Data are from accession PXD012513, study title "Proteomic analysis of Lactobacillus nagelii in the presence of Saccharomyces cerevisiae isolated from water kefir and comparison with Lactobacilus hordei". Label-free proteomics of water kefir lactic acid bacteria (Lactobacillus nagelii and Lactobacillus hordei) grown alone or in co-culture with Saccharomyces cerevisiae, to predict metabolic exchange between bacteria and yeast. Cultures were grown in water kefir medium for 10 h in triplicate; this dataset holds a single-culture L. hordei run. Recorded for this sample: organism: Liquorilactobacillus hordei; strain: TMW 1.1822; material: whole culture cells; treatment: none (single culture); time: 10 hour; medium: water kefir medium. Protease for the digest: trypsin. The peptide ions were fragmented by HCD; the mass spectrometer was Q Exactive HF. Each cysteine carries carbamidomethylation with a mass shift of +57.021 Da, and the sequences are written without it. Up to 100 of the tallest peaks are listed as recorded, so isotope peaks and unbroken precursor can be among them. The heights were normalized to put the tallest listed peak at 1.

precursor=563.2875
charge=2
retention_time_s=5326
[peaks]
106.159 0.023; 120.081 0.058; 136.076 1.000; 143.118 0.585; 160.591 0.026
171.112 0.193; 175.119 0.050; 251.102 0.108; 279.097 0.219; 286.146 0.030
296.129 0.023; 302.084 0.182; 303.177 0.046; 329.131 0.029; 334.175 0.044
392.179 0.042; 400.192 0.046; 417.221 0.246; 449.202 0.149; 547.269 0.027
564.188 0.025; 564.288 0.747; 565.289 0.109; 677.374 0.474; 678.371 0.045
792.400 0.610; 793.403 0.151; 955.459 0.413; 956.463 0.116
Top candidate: GLYDIFNQR
Est. probability: 99%
Formula: C51H76N14O15 | Precursor mass error: -0.9 ppm | Intensity explained: 80% | Backbone bonds with an ion: 6 of 8 | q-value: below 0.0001 | Protein match: Peptide chain release factor 3 (prfC, A0A3S6QVM1) | Species: Liquorilactobacillus hordei | Measured neutral mass: 1124.560 Da | Order not fixed by the main ion series: G1-L2, I5-F6
Fragment assignments:
175.119: y1 +R
303.177: y2 +Q
417.221: y3 +N
677.374: y5 +IF
792.400: y6 +D
955.459: y7 +Y
171.112: b2 +GL
334.175: b3 +Y
449.202: b4 +D
286.146: y2-NH3
400.192: y3-NH3
547.269: y4-NH3
143.118: a2
251.102: int YD-CO
279.097: int YD
392.179: int LYD
120.081: Imm-F
136.076: Imm-Y
678.371: y5 iso1
793.403: y6 iso1
956.463: y7 iso1